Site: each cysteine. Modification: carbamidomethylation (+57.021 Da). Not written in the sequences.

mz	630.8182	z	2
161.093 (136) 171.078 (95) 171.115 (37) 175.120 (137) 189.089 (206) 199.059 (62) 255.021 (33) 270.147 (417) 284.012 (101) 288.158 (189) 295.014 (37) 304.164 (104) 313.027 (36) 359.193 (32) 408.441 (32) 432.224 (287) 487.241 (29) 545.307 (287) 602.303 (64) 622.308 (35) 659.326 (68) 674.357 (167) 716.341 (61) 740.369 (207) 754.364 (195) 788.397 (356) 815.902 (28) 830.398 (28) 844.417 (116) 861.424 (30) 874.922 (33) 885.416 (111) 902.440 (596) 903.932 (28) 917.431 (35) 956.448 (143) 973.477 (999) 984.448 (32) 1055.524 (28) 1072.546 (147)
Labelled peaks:
a2 161.093
b2-H2O 171.078
internal-VA 171.115
y1 175.120
b2 189.089
b3-H2O 270.147
b3 288.158
y2 304.164
b4 359.193
y3 432.224
y8²⁺ 487.241
y4 545.307
precursor-NH3²⁺ 622.308
y5 674.357
y6 788.397
y7-NH3 885.416
y7 902.440
y8-NH3 956.448
y8 973.477
y9-NH3 1055.524
y9 1072.546
Likeliest peptide: TSVANNEIQER
Est. probability: 99%
Modified residues: none | Theoretical neutral mass: 1259.6106 Da | Error: +8.9 ppm | Intensity explained: 79% | Bond coverage: 9 of 10 | Measured neutral mass: 1259.622 Da

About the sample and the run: The analysed material came from Homo sapiens. Which fragmentation method? HCD.